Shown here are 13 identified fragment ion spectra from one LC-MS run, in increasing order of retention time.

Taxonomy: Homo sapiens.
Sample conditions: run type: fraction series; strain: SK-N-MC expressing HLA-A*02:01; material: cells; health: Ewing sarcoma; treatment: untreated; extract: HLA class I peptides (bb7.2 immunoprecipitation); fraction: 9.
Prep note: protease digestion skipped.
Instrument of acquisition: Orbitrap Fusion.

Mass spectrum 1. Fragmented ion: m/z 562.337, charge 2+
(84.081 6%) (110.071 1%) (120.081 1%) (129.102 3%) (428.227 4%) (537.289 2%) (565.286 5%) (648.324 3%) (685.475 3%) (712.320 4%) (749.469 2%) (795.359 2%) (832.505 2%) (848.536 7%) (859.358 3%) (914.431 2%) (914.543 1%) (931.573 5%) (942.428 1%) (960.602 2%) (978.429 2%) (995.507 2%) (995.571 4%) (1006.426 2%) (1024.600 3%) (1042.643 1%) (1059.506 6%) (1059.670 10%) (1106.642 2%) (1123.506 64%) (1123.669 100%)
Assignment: KM(ox)YGKIIRV, probability 90%
Modified residues: oxidation on M2
Chemical formula: C51H90N14O12S
Share of listed intensity explained: 49%
Residues the ladder does not order: G4-V9
What each peak is:
immonium K-NH3 84.08
y6 685.48
y7 848.54
y8-CH4SO 931.57
y8 995.57
parent 1123.67

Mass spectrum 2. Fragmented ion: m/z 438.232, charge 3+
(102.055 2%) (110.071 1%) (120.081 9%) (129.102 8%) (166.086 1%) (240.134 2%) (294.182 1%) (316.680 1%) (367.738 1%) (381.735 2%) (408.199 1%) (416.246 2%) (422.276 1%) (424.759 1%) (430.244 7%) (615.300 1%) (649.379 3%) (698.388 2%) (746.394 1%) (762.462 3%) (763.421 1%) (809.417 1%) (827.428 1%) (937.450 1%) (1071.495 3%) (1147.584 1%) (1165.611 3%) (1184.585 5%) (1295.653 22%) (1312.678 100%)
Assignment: KLDEEFEKKF, probability 90%
Modified residues: none
Chemical formula: C61H93N13O19
Share of listed intensity explained: 67%
Residues the ladder does not order: D3-E4, F6-E7
What each peak is:
immonium E 102.06
immonium F 120.08
y1 166.09
y2 294.18
y3 422.28
b5 615.30
y5 698.39
y6-H2O 809.42
y6 827.43
y8 1071.50
y9 1184.59
parent 1312.68

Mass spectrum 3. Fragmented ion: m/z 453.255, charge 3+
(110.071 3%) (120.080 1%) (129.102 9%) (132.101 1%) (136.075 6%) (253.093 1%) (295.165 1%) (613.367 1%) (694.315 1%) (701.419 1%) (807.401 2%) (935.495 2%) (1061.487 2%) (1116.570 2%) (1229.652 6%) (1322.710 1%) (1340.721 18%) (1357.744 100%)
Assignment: KLLDHDNVKYL, probability 90%
Modified residues: none
Chemical formula: C62H100N16O18
Share of listed intensity explained: 76%
Residues the ladder does not order: L3-V8
What each peak is:
immonium H 110.07
y1 132.10
immonium Y 136.08
y2 295.17
b8 935.50
y9 1116.57
y10 1229.65
parent 1357.74

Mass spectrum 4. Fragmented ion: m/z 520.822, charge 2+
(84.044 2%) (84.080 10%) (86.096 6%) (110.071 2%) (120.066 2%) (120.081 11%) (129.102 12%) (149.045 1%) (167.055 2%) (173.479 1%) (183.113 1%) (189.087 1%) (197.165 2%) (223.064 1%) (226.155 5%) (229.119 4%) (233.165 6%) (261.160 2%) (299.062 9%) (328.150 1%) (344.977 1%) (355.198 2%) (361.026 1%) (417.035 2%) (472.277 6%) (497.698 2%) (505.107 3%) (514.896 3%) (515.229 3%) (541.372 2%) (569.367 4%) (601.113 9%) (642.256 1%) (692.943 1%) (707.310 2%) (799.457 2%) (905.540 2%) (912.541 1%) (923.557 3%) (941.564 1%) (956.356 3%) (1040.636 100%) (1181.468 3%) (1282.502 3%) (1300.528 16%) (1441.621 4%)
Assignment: KIDLVPKEV, probability 90%
Modified residues: none
Chemical formula: C48H85N11O14
Share of listed intensity explained: 54%
Residues the ladder does not order: D3-V5, P6-E8
What each peak is:
immonium E-H2O 84.04
immonium K-NH3 84.08
immonium L/I 86.10
y2-H2O 229.12
y4 472.28
a5 541.37
b5 569.37
y7 799.46
b8-H2O 905.54
y8 912.54
b8 923.56
parent 1040.64

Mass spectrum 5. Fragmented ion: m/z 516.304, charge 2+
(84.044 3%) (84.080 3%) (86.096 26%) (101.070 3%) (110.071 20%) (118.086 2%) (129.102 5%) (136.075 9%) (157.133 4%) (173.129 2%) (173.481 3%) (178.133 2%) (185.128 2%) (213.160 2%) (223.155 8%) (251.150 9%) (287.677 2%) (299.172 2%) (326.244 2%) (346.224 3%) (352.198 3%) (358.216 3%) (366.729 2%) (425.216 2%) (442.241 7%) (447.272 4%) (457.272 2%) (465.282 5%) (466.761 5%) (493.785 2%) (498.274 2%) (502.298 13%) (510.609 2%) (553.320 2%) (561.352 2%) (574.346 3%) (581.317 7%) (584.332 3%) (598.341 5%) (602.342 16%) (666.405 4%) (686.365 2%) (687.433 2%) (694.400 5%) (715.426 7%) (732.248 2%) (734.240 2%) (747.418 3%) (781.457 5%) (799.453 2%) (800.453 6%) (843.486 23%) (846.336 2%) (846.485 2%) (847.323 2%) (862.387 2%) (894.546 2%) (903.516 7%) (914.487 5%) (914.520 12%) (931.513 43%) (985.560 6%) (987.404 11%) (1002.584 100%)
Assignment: HLLTHIQAV, probability 99%
Modified residues: none
Chemical formula: C47H78N14O12
Share of listed intensity explained: 36%
Residues the ladder does not order: L3-T4
What each peak is:
immonium Q-NH3 84.04
immonium L/I 86.10
immonium Q 101.07
immonium H 110.07
y1 118.09
a2 223.16
b2 251.15
y3-H2O 299.17
b3-H2O 346.22
internal LTH 352.20
b6²⁺ 358.22
b4-H2O 447.27
b4 465.28
a5 574.35
b5-H2O 584.33
b5 602.34
a6 687.43
b6 715.43
y7 781.46
b7 843.49
y8 894.55
b8 914.52

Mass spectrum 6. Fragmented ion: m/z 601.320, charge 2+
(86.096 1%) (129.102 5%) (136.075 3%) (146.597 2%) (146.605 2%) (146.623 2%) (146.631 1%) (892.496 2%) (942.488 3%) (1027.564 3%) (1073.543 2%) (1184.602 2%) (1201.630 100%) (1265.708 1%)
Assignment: KMLDKYIYGA, probability 90%
Modified residues: none
Chemical formula: C56H88N12O15S
Share of listed intensity explained: 86%
Residues the ladder does not order: L3-I7, Y8-A10
What each peak is:
immonium L/I 86.10
immonium Y 136.08
b7 892.50
y8 942.49
y9 1073.54
parent 1201.63

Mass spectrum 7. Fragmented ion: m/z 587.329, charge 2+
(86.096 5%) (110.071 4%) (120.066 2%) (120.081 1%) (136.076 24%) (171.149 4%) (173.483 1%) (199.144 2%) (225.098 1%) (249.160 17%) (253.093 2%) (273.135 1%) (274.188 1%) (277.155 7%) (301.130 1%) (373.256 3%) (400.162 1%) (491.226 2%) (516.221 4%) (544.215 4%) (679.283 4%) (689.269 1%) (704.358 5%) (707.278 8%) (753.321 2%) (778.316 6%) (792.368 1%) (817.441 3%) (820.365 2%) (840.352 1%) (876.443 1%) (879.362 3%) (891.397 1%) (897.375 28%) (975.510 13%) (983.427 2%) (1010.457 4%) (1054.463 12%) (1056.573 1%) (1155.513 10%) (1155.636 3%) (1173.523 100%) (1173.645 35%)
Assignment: VVGTITDDVRV, probability 90%
Modified residues: none
Chemical formula: C50H88N14O18
Share of listed intensity explained: 22%
Residues the ladder does not order: G3-T4, T6-D8
What each peak is:
immonium L/I 86.10
a2 171.15
b2 199.14
y2 274.19
y3 373.26
y6 704.36
y7 817.44
y9 975.51
b10 1056.57
parent 1173.65
Probably mixed in: YLGSFDHYAT (2+, m/z 587.27): y1 120.07, b2 277.16, y4 491.23, y6 753.32, b7 820.37, y7 840.35, y8 897.38, b8 983.43, y9 1010.46, b9 1054.46

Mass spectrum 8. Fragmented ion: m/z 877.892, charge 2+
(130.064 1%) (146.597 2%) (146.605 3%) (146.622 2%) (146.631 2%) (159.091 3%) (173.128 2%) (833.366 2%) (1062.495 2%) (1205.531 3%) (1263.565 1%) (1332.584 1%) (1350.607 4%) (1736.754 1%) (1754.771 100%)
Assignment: SLDSFGGRNQGGSSWEA, probability 90%
Modified residues: none
Chemical formula: C73H107N23O28
Share of listed intensity explained: 91%
Residues the ladder does not order: S1-F5, G6-Q10, G11-S13, W15-E16
What each peak is:
immonium W 159.09
a2 173.13
b16²⁺ 833.37
b10 1062.50
y12 1205.53
b13 1263.57
b14-H2O 1332.58
b14 1350.61
parent 1754.77

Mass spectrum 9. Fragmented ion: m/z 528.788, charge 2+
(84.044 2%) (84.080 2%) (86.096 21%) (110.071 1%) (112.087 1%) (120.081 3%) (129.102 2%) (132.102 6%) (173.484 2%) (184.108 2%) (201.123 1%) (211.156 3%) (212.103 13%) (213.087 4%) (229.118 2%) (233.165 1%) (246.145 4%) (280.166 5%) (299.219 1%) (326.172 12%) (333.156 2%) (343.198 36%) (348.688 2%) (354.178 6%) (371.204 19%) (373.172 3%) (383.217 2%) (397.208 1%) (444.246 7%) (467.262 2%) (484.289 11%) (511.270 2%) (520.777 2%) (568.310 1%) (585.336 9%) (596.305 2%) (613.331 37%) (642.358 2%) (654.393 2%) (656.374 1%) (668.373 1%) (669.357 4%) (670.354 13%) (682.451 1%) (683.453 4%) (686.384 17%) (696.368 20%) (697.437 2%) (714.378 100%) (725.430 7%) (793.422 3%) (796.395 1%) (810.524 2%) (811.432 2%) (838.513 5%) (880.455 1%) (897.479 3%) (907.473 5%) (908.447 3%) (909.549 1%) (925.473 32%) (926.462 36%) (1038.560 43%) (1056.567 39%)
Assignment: RVDIETPNL, probability 99%
Modified residues: none
Chemical formula: C45H77N13O16
Share of listed intensity explained: 70%
Residues the ladder does not order: R1-D3
What each peak is:
immonium E-H2O 84.04
immonium L/I 86.10
immonium R-NH3 112.09
y1 132.10
internal PN-CO 184.11
internal PN 212.10
y2-NH3 229.12
y2 246.15
y3-NH3 326.17
y3 343.20
b6-H2O²⁺ 348.69
b3-NH3 354.18
b3 371.20
y4 444.25
b4-NH3 467.26
b4 484.29
a5 585.34
b5-NH3 596.31
b5 613.33
a6 686.38
b6-H2O 696.37
b6 714.38
b7-H2O 793.42
b7 811.43
a8 897.48
b8-NH3 908.45
b8 925.47
parent 1056.57

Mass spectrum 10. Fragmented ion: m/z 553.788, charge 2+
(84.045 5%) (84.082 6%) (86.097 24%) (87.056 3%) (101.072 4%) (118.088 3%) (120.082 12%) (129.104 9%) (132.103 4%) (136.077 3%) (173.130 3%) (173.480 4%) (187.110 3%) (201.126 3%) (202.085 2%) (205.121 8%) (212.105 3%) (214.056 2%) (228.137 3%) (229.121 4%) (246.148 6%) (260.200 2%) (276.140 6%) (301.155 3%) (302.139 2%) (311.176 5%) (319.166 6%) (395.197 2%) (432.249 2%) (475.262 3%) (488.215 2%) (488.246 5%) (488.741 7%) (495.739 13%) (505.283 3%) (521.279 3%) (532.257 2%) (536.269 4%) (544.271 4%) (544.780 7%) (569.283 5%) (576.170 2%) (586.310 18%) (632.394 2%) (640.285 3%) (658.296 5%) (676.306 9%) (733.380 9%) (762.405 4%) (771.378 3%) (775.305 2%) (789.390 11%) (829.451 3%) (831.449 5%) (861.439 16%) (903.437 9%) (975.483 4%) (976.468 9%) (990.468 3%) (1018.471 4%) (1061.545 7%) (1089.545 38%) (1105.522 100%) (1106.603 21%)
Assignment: KM(ox)PNVFQNL, probability 99%
Modified residues: oxidation on M2
Chemical formula: C49H79N13O14S
Share of listed intensity explained: 30%
Residues the ladder does not order: K1-M2, P3-V5
What each peak is:
immonium Q-NH3 84.05
immonium K-NH3 84.08
immonium L/I 86.10
immonium N 87.06
immonium Q 101.07
immonium F 120.08
y1 132.10
y2-H2O 228.14
y2-NH3 229.12
y2 246.15
b2 276.14
internal PNV 311.18
b8²⁺ 488.25
y4 521.28
b5-NH3 569.28
b5 586.31
b6 733.38
y7 831.45
b7 861.44
b8 975.48
Probably mixed in: TM(ox)GPSSVINSV (2+, m/z 554.27): y1 118.09, y2 205.12, y3 319.17, y4 432.25, b7 676.31, b8 789.39, b9 903.44, b10 990.47

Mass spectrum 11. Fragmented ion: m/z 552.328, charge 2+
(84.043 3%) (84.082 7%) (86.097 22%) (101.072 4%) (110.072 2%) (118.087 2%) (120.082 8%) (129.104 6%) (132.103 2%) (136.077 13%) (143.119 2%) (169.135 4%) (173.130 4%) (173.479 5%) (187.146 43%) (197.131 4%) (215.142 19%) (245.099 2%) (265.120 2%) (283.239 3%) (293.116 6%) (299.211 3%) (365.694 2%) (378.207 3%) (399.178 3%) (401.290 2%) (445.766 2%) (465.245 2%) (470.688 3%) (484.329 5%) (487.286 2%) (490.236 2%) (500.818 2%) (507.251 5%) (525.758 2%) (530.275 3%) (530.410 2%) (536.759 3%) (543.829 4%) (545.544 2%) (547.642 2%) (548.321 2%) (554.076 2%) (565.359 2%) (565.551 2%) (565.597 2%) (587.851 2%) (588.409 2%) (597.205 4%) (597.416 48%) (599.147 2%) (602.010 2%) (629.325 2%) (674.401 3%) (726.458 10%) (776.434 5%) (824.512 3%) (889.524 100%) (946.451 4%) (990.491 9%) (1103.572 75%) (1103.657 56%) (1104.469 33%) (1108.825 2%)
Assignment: TIYEPVIRL, probability 99%
Modified residues: none
Chemical formula: C52H86N12O14
Share of listed intensity explained: 58%
Residues the ladder does not order: T1-I2, P5-V6, I7-R8
What each peak is:
immonium L/I 86.10
y1 132.10
immonium Y 136.08
a2 187.15
b2-H2O 197.13
b2 215.14
internal YE-CO 265.12
internal YE 293.12
y5²⁺ 299.21
b3 378.21
y3 401.29
b4 507.25
y5 597.42
y6 726.46
y7 889.52
parent 1103.66

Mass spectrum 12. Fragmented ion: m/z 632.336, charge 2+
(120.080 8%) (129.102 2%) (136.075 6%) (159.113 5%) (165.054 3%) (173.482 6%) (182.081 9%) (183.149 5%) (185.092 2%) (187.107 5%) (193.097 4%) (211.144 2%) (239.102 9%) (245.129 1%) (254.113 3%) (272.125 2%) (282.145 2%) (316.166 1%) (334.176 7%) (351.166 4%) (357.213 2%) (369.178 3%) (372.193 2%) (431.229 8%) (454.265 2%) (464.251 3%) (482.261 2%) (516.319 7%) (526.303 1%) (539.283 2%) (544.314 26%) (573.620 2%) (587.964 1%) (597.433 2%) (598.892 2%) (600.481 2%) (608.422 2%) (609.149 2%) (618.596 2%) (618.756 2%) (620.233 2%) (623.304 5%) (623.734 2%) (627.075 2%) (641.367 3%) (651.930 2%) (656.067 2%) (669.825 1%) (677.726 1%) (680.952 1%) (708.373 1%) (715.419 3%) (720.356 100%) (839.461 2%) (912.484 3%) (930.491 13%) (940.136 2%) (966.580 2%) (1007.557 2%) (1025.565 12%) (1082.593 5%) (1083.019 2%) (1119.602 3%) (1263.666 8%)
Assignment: SVFPLPPSSIGY, probability 99%
Modified residues: none
Chemical formula: C61H90N12O17
Share of listed intensity explained: 79%
Residues the ladder does not order: S1-V2, P7-S9
What each peak is:
immonium F 120.08
immonium Y 136.08
a2 159.11
y1 182.08
internal PL-CO 183.15
internal PS 185.09
b2 187.11
internal PL 211.14
y2 239.10
internal FP 245.13
internal PSS-H2O 254.11
internal PSS 272.13
internal PPS 282.15
b3-H2O 316.17
b3 334.18
internal PPSS 369.18
b4 431.23
internal PPSSI 482.26
a5 516.32
b5-H2O 526.30
internal PPSSIG 539.28
b5 544.31
y6 623.30
b6 641.37
y7 720.36
b9 912.48
y9 930.49
b10-H2O 1007.56
b10 1025.57
b11 1082.59
parent 1263.67

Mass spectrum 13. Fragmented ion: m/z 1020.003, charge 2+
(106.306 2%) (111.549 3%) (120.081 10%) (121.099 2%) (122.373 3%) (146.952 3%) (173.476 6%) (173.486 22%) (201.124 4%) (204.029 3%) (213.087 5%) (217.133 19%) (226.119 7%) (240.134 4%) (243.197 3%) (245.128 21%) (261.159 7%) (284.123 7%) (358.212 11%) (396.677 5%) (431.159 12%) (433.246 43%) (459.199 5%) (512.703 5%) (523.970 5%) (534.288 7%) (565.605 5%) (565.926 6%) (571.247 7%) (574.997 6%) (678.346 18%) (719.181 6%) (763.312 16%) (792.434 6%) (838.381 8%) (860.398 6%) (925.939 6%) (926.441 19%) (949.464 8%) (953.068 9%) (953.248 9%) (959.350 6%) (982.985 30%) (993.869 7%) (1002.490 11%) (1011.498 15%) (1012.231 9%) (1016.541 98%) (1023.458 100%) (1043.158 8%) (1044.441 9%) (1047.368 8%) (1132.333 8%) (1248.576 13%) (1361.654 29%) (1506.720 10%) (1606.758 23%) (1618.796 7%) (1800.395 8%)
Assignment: FLPDAM(ox)FGQPGALGSTPFLG, probability 90%
Modified residues: oxidation on M6
Chemical formula: C95H139N21O27S
Share of listed intensity explained: 58%
Residues the ladder does not order: F1-L2, D4-F7, G8-Q9, P10-A12, G14-S15, P17-G20
What each peak is:
immonium F 120.08
internal PD 213.09
internal PF-CO 217.13
internal QP 226.12
internal PF 245.13
b2 261.16
internal PDA 284.12
b3 358.21
internal PDAM(ox) 431.16
y4 433.25
y5 534.29
y7 678.35
b7 838.38
y11 1016.54
b9 1023.46
b12 1248.58
b13 1361.65
b16 1606.76